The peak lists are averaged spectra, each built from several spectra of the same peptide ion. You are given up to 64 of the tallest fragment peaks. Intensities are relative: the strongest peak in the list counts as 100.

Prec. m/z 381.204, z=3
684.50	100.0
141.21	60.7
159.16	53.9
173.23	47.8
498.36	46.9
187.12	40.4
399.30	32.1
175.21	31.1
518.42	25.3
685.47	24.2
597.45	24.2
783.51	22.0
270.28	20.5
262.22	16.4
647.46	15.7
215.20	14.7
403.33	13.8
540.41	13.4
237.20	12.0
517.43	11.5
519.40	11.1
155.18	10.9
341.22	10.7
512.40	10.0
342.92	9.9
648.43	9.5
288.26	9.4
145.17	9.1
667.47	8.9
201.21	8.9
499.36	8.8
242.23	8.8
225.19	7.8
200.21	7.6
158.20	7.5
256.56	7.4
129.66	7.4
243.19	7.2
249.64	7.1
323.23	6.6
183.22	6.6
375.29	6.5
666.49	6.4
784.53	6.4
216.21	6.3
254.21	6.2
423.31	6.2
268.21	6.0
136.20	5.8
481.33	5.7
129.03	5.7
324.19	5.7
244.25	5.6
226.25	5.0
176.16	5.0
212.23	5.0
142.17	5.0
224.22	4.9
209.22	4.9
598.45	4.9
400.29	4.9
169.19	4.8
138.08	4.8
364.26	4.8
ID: ADATVSVVHSR
Certainty: 99%
Not ruled out: none
PTMs: none
Calculated monoisotopic mass: 1140.5887 Da
Intensity explained: 50%
Backbone bonds with an ion: 8 of 10
Ion assignments:
ion	m/z
y6	684.50
a2	159.16
y4	498.36
b2	187.12
y3	399.30
y1	175.21
y6 isotope	685.47
y5	597.45
y7	783.51
y2	262.22
b4-H2O	341.22
y6^2	342.92
y6-NH3	667.47
y4 isotope	499.36
y1-NH3	158.20
y6-H2O	666.49
y7 isotope	784.53
y4-NH3	481.33
y5 isotope	598.45
y3 isotope	400.29
b2-H2O	169.19

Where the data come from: Sample from Zea mays. The data were collected using HCD fragmentation. Low-resolution MS/MS; allow 0.5 m/z on fragment masses.